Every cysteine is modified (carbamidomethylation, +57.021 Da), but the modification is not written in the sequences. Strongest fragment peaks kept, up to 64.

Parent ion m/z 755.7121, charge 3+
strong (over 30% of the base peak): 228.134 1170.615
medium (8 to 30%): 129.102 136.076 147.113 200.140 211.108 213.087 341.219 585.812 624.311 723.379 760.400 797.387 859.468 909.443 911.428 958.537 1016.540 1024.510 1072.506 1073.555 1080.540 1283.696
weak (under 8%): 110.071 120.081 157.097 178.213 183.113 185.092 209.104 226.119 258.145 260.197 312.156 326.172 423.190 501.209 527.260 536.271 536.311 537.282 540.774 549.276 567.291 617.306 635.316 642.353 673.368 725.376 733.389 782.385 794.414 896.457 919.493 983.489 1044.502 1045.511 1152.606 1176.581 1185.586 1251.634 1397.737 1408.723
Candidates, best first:
1. AHASTVGVADYLPSVGGFLM(ox)EK: 99%
Chemical formula: C101H157N25O32S | Precursor error: -0.1 ppm | Intensity explained: 47%
Fragment annotation: 110.071 immonium H, 120.081 immonium F, 129.102 y1-H2O, 136.076 immonium Y, 147.113 y1, 209.104 b2, 228.134 internal-GVA, 258.145 y2-H2O, 423.190 y3, 536.271 y4, 540.774 y10++, 549.276 b6-H2O, 567.291 b6, 624.311 b7, 723.379 b8, 733.389 y7-CH4SO, 794.414 b9, 797.387 y7, 896.457 y8, 909.443 b10, 919.493 y9-CH4SO, 983.489 y9, 1016.540 y10-CH4SO, 1044.502 a11, 1045.511 a11 iso1, 1072.506 b11, 1080.540 y10, 1185.586 b12

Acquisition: The origin of the sample is Borreliella burgdorferi. Recorded for this sample: run type: fraction series; strain: B31-5A4; extract: total proteome, high pH reversed-phase fractionation; fraction: fraction 8.